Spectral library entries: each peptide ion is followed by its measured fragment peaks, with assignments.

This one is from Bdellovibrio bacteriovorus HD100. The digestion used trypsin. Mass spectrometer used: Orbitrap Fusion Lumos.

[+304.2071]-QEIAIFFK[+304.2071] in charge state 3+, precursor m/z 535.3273
120.0806 22 Imm-F
149.0446 7
167.0552 18
221.0849 3
223.0635 4
225.0426 2
226.8165 21
226.8325 7
230.1700 3
239.0947 10
267.1493 4
281.0506 16
299.0612 100
305.2149 3 cleaved tag
324.2052 4
338.2037 4
341.0182 1
344.9760 14
355.0696 3
359.0278 18
362.3773 1
373.7204 2
415.0359 39
429.0885 2
433.2720 7 b1
451.3198 34 y1
477.0450 2
490.7517 1
503.1063 5
504.7219 1
561.3151 2
562.3151 42 b2
598.3876 32 y2
629.5396 1
647.4045 3 a3
675.3991 19 b3
718.4396 2 a4
745.4536 14 y3
746.4367 47 b4
776.3546 1
859.5193 10 b5
1215.0172 2
1258.2485 1
1258.6281 2
Est. probability: 0.99

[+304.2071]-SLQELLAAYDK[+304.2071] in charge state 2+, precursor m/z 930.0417
213.3364 7
226.8123 41
226.8282 88
230.1703 34
232.1763 13
233.1799 22
305.2138 32 cleaved tag
371.1905 9 internal LQE
388.2881 9
392.2455 55 b1
451.3199 99 y1
477.0623 9
477.3339 13 a2
487.3224 8 b2-H2O
505.3302 40 b2
566.3455 38 y2
576.3688 10
605.3915 12 a3
633.3900 43 b3
647.4065 11
655.4799 8
729.4108 38 y3
734.4322 11 a4
745.3805 11
745.4610 9
762.4301 91 b4
778.4442 9
800.4464 56 y4
847.5179 12 a5
848.5317 8
871.4822 68 y5
875.5148 100 b5
893.4753 20
921.5357 23 prec-NH3²⁺
984.5685 41 y6
988.5977 68 b6
989.5993 68 b6 13C
1059.6354 52 b7
1060.6420 57 b7 13C
1073.9623 7
1097.6581 22 y7
1130.6685 36 b8
1155.8561 9
1226.6936 15 y8
1227.6903 20 y8 13C
1293.7224 10
1309.7100 7
1318.2009 8
1355.7633 12
1408.7717 19 b10
1409.7631 34
1555.8685 11
1630.9242 12
1680.9313 11
1684.9236 10
1697.9382 8
1698.9426 64
1701.9406 15
1702.9569 77
1704.9631 61
Est. probability: 0.99

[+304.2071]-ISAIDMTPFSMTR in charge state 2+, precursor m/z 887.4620
213.4176 6
226.8098 11
226.8250 85
230.1693 7
232.1761 5
305.2145 17 cleaved tag
332.1606 7 internal PFS
359.2195 4
361.3047 4
378.3276 4
381.3498 5
390.3018 18 a1
400.7424 5
418.2976 66 b1
451.3182 12
500.7721 5
505.3314 10 b2
509.2758 6
509.7807 10
518.7848 5
565.3608 9
572.3023 7
572.7985 9
576.3651 11 b3
614.4175 11
636.3947 8
689.4516 5 b4
721.3288 11 y6-NH3
729.4421 13
738.3561 11 y6
750.4357 9
804.4758 22 b5
839.4022 6 y7
865.4349 6
878.4538 9 prec-H2O²⁺
935.5216 6 b6
954.8204 5
970.4444 55 y8
1018.5504 6 b7-H2O
1036.5635 19 b7
1042.0483 6
1085.4701 12 y9
1198.5590 6 y10
1269.5892 9 y11
1356.6281 34 y12
1543.5786 5
1551.7593 5
1583.7687 6
1595.7540 10
1612.7778 41
1613.7802 100
1616.7893 18
1618.7920 31
Est. probability: 0.99